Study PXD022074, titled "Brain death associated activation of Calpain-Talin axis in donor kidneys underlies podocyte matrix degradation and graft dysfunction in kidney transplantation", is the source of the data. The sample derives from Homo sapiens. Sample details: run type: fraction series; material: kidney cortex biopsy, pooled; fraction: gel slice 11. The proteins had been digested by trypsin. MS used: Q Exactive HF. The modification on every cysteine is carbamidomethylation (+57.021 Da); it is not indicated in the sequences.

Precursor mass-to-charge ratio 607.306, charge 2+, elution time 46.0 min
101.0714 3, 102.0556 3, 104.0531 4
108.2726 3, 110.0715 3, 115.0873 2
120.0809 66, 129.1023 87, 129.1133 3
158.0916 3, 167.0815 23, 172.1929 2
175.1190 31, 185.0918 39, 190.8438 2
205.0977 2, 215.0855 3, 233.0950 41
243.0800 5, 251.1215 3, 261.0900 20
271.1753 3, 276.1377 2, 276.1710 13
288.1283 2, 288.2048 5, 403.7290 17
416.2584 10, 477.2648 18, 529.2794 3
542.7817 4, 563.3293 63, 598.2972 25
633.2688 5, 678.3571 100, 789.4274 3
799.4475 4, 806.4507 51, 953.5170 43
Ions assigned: 101.0714 -> Imm-Q; 102.0556 -> a1; 104.0531 -> Imm-M; 120.0809 -> Imm-F; 129.1133 -> Imm-R; 158.0916 -> y1-NH3; 175.1190 -> y1; 233.0950 -> a2; 243.0800 -> b2-H2O; 261.0900 -> b2; 271.1753 -> y2-NH3; 276.1710 -> int(FK); 288.2048 -> y2; 403.7290 -> y6^2; 416.2584 -> y3; 477.2648 -> y7^2; 542.7817 -> y8^2; 563.3293 -> y4; 598.2972 -> p-H2O^2; 633.2688 -> b5-H2O; 678.3571 -> y5; 789.4274 -> y6-NH3; 806.4507 -> y6; 953.5170 -> y7
Top candidate: EMFKDFQLR - almost certain
Mods: none; Theoretical neutral mass: 1212.5961 Da; Share of listed intensity explained: 75%; Backbone bonds with an ion: 8 of 8; Neutral mass: 1212.597 Da; Residues the ladder does not order: none